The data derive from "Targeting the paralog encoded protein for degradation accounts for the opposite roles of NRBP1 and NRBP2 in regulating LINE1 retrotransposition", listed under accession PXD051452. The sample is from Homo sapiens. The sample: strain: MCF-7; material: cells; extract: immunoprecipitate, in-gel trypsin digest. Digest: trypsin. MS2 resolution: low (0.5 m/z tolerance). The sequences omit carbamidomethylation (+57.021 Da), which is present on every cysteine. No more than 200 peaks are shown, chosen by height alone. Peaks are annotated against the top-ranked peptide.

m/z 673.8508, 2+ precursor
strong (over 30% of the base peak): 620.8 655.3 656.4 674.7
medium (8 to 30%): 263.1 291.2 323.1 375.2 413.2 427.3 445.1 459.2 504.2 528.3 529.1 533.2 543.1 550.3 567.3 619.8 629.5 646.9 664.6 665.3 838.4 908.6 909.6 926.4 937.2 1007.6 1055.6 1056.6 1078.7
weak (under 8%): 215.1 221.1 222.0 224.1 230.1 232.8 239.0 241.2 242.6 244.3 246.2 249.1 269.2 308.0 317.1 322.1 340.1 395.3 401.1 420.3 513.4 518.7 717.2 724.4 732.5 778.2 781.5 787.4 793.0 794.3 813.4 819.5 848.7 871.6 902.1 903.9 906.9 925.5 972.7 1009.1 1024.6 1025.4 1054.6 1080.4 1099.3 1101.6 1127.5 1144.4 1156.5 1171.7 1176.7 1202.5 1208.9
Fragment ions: 246.2 -> y(2)+ +AR, 375.2 -> y(3)+ +E, 504.2 -> y(4)+ +E, 908.6 -> y(7)+ +QIY, 1007.6 -> y(8)+ +V, 1078.7 -> y(9)+ +A, 269.2 -> b(2)+ +(+26)-EL, 340.1 -> b(3)+ +A, 567.3 -> b(5)+ +VQ, 972.7 -> b(8)+ +IYE, 1101.6 -> b(9)+ +E, 322.1 -> b(3)-H2O+, 550.3 -> b(5)-NH3+, 909.6 -> y(7)+ 13C
Match: (+26)-ELAVQIYEEAR
Probability: 70%
Neutral mass: 1345.687 Da